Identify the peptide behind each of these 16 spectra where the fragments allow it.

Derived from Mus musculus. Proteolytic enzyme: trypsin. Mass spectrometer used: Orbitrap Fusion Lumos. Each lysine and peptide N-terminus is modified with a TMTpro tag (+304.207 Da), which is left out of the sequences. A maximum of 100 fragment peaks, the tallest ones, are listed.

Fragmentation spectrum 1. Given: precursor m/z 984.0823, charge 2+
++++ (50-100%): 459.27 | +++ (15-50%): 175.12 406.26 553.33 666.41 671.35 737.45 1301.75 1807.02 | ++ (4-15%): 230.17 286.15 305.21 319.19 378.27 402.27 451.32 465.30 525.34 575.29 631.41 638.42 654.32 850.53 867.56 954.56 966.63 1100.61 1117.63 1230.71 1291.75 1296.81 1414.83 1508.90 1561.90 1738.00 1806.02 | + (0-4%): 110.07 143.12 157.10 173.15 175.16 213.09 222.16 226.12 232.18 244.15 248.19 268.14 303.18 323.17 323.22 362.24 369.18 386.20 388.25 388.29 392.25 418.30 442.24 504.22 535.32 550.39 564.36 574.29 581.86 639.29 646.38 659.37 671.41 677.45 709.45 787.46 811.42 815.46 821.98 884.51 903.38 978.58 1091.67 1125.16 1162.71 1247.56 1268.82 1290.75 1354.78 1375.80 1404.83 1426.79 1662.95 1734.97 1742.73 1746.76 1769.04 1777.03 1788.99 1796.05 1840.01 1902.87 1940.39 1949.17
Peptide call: LWGQSLQLASQK (prob. 0.90)
Explained peaks: 451.32 -> y1, 666.41 -> y3, 737.45 -> y4, 850.53 -> y5, 978.58 -> y6, 1091.67 -> y7, 418.30 -> b1, 1117.63 -> b7, 1230.71 -> b8, 1301.75 -> b9, 1100.61 -> b7-NH3, 305.21 -> whole tag

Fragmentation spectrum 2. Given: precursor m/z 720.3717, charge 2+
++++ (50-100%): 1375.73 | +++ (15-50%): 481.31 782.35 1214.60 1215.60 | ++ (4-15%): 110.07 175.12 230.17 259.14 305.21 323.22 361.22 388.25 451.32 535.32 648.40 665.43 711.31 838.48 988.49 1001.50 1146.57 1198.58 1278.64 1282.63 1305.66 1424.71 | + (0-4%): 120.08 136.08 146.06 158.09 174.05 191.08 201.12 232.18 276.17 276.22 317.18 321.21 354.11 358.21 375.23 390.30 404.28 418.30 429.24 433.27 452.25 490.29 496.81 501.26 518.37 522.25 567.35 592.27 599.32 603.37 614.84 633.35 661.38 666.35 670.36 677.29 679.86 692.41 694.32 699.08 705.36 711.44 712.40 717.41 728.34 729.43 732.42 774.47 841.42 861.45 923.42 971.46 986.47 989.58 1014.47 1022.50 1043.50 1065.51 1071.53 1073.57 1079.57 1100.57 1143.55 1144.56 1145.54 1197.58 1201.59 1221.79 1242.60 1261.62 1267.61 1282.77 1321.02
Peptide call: no peptide assigned

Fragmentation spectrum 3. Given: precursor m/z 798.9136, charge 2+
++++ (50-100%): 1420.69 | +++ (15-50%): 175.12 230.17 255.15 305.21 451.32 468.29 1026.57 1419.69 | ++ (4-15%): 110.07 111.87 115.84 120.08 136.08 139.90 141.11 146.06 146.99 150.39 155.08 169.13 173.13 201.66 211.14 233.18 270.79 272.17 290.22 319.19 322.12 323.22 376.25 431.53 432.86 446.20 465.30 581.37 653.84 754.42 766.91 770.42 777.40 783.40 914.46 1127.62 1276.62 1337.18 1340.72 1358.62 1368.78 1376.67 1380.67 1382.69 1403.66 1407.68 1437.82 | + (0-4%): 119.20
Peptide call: unidentified

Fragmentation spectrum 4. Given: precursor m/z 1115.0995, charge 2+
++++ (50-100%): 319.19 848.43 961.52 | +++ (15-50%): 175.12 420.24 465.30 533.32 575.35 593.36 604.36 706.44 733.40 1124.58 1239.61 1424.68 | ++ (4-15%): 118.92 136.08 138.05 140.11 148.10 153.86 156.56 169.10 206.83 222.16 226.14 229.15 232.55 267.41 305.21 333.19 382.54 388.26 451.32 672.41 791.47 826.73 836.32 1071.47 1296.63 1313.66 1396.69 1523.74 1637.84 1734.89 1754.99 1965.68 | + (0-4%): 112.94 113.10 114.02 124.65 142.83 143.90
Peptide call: unassigned

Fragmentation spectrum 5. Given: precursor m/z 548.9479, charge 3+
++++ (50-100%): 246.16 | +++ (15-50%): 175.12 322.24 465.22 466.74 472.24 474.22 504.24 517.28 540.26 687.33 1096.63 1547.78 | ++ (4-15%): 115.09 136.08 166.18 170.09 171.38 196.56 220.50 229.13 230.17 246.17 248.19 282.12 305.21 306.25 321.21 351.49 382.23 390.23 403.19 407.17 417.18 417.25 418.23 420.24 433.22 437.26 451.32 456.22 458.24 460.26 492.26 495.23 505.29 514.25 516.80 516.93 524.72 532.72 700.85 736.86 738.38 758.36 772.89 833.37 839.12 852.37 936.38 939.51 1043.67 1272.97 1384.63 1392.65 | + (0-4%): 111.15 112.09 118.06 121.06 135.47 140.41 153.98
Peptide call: none found

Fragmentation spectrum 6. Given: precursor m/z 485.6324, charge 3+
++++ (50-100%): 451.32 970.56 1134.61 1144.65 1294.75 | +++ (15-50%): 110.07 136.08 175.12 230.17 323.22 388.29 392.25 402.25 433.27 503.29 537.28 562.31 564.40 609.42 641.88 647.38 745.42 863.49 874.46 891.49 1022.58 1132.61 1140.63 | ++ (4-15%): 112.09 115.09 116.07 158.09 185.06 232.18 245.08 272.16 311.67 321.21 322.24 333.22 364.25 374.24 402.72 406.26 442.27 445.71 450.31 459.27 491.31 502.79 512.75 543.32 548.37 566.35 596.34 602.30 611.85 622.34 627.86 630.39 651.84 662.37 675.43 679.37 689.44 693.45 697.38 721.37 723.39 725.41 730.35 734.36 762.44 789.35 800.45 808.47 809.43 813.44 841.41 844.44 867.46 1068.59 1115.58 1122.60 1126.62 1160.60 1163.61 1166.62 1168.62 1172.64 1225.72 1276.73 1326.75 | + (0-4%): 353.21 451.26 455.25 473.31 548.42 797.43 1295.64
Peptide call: SVRDEIK (prob. 0.95)
Explained peaks: 451.32 -> y1, 564.40 -> y2, 693.45 -> y3, 808.47 -> y4, 392.25 -> b1, 491.31 -> b2, 762.44 -> b4, 891.49 -> b5, 502.79 -> b6++, 675.43 -> y3-H2O, 473.31 -> b2-H2O, 630.39 -> b3-NH3, 745.42 -> b4-NH3, 874.46 -> b5-NH3, 364.25 -> a1, 863.49 -> a5, 112.09 -> imm R-NH3

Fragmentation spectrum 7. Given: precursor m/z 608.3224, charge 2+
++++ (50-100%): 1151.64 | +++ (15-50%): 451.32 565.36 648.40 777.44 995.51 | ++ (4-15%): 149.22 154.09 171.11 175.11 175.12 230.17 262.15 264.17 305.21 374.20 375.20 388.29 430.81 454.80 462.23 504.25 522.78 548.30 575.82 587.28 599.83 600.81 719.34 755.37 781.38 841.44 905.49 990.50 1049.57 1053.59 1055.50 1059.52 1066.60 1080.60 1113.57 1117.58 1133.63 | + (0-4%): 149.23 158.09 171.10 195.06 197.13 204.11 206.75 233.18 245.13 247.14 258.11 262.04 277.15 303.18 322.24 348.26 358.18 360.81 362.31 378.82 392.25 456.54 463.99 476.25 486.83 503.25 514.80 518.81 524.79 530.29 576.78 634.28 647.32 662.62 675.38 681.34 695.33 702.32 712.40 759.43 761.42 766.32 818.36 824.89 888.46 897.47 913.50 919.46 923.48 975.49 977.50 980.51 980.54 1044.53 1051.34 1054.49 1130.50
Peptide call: unassigned

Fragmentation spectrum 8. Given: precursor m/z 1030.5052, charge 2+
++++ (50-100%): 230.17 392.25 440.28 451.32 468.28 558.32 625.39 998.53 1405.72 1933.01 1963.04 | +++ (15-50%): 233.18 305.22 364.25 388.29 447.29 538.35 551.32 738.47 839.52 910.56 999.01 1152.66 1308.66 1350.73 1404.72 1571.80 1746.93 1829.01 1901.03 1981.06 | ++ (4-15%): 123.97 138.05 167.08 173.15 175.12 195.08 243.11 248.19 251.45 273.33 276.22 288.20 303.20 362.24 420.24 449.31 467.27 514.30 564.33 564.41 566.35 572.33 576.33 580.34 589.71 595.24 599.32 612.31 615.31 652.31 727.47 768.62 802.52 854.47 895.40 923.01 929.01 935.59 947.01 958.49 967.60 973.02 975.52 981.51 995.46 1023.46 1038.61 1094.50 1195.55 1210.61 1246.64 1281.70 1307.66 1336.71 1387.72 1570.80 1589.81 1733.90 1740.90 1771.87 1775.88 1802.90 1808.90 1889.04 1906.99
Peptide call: unassigned

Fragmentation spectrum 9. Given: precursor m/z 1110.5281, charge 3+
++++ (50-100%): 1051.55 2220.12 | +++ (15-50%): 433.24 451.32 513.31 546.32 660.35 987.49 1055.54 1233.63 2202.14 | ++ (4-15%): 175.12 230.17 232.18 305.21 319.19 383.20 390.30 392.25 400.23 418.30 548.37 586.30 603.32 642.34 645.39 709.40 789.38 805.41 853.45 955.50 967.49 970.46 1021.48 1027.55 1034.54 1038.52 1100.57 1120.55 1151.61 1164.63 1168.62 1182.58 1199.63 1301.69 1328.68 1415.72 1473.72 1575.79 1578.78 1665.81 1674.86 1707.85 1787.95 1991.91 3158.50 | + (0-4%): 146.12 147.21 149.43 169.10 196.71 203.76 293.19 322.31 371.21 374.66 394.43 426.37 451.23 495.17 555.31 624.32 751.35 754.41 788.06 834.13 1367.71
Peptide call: unidentified

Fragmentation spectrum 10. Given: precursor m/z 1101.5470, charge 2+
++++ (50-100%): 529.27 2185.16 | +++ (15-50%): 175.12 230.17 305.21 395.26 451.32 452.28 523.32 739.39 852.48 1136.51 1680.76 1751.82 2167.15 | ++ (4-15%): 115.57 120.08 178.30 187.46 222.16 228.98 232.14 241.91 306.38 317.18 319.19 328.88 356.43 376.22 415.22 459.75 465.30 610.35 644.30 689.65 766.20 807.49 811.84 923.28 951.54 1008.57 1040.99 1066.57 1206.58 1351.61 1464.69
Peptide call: none found

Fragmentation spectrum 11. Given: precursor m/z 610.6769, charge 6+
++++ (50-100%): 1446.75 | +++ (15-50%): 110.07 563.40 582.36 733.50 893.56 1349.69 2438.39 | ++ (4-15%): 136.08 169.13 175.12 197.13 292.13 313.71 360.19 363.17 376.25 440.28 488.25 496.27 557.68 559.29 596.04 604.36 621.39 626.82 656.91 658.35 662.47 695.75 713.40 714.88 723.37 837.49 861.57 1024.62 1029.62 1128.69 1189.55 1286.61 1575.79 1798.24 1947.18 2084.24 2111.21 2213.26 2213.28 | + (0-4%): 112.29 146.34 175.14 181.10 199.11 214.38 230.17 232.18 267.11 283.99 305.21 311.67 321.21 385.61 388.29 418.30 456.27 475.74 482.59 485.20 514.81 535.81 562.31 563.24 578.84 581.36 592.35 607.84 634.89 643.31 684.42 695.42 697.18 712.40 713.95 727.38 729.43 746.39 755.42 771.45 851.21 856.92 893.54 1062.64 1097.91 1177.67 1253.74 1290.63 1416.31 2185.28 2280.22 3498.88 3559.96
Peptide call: unassigned

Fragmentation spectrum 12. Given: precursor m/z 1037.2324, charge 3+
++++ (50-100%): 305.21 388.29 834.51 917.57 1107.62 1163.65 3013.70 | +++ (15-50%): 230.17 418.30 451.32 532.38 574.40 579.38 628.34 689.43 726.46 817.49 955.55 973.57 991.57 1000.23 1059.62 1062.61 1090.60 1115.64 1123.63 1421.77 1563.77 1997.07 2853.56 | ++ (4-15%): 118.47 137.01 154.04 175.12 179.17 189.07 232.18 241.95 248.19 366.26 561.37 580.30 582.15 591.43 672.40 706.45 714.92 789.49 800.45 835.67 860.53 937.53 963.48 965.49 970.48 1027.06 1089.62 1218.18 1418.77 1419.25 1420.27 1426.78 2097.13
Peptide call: no peptide assigned

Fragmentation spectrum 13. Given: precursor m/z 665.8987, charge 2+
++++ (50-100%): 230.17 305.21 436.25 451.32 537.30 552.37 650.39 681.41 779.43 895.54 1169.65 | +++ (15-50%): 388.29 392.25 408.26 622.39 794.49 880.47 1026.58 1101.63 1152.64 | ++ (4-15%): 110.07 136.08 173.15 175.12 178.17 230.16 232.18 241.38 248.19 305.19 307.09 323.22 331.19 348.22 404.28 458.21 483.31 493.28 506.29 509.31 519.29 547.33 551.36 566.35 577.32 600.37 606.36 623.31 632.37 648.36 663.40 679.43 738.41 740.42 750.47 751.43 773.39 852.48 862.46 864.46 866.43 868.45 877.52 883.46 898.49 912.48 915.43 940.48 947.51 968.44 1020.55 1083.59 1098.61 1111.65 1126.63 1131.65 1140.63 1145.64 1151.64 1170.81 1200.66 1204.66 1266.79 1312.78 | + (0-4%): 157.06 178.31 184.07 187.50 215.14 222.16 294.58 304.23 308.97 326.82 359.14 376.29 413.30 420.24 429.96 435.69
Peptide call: not identified

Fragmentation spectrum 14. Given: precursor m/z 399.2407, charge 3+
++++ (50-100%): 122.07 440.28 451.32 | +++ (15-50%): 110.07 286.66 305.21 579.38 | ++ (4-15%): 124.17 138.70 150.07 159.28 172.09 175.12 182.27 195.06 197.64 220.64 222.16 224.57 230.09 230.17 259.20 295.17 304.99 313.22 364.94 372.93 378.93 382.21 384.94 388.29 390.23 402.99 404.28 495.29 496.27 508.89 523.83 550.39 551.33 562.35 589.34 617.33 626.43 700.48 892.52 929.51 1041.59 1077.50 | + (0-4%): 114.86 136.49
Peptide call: unidentified

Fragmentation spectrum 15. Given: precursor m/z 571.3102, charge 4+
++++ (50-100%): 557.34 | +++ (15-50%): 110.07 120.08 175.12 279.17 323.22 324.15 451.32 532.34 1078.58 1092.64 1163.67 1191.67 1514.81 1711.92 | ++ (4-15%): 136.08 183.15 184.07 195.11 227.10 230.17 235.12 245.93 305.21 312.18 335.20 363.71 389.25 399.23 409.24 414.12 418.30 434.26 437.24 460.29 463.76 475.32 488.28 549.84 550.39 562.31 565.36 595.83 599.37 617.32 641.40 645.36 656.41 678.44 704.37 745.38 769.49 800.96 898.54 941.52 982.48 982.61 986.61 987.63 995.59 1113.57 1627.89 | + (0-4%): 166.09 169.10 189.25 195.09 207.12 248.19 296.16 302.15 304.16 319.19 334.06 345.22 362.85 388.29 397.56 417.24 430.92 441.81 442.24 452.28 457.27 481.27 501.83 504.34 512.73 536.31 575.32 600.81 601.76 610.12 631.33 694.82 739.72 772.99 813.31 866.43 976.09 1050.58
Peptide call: none found

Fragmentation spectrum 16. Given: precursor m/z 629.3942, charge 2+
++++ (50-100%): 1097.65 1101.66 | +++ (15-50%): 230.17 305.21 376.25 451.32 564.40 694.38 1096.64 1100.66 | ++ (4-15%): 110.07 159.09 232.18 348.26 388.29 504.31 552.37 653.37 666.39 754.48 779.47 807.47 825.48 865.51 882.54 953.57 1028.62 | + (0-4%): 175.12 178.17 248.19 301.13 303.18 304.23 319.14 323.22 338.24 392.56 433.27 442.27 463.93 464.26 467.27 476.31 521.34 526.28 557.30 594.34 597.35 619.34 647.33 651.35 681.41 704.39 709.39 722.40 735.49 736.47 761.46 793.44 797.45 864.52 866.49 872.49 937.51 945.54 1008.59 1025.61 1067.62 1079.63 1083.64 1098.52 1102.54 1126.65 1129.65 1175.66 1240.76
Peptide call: unidentified